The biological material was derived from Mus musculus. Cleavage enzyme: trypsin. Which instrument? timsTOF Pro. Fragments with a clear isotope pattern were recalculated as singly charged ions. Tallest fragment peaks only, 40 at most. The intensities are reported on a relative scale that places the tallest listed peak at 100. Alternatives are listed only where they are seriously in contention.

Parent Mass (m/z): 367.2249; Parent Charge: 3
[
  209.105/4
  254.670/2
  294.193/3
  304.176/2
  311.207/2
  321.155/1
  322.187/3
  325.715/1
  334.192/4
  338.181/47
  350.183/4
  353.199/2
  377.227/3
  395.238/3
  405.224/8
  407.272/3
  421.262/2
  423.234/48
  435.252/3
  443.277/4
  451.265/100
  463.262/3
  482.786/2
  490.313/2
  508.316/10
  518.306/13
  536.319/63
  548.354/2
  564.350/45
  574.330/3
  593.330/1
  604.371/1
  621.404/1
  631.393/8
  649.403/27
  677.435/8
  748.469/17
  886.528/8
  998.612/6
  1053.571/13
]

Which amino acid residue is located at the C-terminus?
It is arginine (R).

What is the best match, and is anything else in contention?
TIHAILLYR [very strong, 99%]

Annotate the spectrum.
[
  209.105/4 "HA internal"
  254.670/2 "n/a"
  294.193/3 "n/a"
  304.176/2 "n/a"
  311.207/2 "n/a"
  321.155/1 "y2-NH3"
  322.187/3 "IHA internal"
  325.715/1 "n/a"
  334.192/4 "b3-H2O"
  338.181/47 "y2"
  350.183/4 "n/a"
  353.199/2 "n/a"
  377.227/3 "n/a"
  395.238/3 "a4"
  405.224/8 "b4-H2O"
  407.272/3 "n/a"
  421.262/2 "n/a"
  423.234/48 "b4"
  435.252/3 "n/a"
  443.277/4 "n/a"
  451.265/100 "y3"
  463.262/3 "n/a"
  482.786/2 "n/a"
  490.313/2 "n/a"
  508.316/10 "n/a"
  518.306/13 "b5-H2O"
  536.319/63 "b5"
  548.354/2 "n/a"
  564.350/45 "y4"
  574.330/3 "n/a"
  593.330/1 "n/a"
  604.371/1 "n/a"
  621.404/1 "a6"
  631.393/8 "b6-H2O"
  649.403/27 "b6"
  677.435/8 "y5"
  748.469/17 "y6"
  886.528/8 "n/a"
  998.612/6 "y8"
  1053.571/13 "n/a"
]